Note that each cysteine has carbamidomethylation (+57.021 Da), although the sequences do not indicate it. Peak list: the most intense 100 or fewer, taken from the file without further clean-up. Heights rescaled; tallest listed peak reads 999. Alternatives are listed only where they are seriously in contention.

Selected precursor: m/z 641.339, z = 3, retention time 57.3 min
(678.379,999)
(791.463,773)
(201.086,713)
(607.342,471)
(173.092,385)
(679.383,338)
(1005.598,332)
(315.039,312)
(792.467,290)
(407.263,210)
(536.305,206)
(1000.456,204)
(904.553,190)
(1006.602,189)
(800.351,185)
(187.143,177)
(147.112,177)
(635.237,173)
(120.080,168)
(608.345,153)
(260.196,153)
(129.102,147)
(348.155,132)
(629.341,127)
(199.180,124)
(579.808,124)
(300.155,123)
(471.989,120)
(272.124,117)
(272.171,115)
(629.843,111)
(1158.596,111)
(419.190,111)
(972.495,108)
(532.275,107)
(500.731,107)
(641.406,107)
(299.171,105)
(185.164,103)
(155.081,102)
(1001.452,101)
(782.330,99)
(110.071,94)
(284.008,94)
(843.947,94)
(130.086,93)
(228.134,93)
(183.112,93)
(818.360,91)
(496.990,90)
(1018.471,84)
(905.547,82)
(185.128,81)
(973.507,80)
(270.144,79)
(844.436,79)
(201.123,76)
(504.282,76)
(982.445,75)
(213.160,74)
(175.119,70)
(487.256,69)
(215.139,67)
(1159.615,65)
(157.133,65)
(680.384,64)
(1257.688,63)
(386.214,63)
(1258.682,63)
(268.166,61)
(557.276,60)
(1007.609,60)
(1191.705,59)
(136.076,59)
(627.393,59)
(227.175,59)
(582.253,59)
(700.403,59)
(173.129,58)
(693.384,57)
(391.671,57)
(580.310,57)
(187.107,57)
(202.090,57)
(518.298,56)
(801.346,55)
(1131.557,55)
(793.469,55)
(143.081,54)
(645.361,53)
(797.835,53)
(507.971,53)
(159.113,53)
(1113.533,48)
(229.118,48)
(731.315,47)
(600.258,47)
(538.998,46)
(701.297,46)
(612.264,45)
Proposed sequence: AEVGDGTTSVTLLAAEFLK
Chance of being right: 99%
Other candidates: none
Modifications: none
Calculated monoisotopic mass: 1921.0044 Da
Matched intensity: 67%
Protein match: T-complex protein 1 subunit eta (CCT7, Q99832)
Location: 88-106
Organism: Homo sapiens
Observed mass: 1920.995 Da
What each peak is:
  120.08 Imm-F
  129.10 y1-H2O
  130.09 y1-NH3
  143.08 int(AA)
  147.11 y1
  157.13 int(LA-CO)
  159.11 int(SV-CO)
  173.09 a2
  173.13 int(VT-CO)
  183.11 int(VT-H2O)
  185.13 int(LA)
  187.11 int(SV)
  187.14 int(TL-CO)
  199.18 int(LL-CO)
  201.09 b2
  201.12 int(VT)
  202.09 b2 M+1
  215.14 int(TL)
  227.18 int(LL)
  229.12 int(EV)
  260.20 y2
  272.12 int(VGD)
  300.16 b3
  348.16 int(AEF)
  407.26 y3
  419.19 int(AAEF)
  518.30 y4-H2O
  536.31 y4
  607.34 y5
  608.35 y5 M+1
  612.26 b7-H2O
  678.38 y6
  679.38 y6 M+1
  680.38 y6 M+2
  731.32 b8
  791.46 y7
  792.47 y7 M+1
  793.47 y7 M+2
  800.35 b9-H2O
  818.36 b9
  904.55 y8
  1000.46 b11-H2O
  1001.45 b11-H2O M+1
  1005.60 y9
  1006.60 y9 M+1
  1007.61 y9 M+2
  1018.47 b11
  1113.53 b12-H2O
  1131.56 b12
  1191.71 y11

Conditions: The sample under study is from Homo sapiens. Note that fragmentation was by HCD.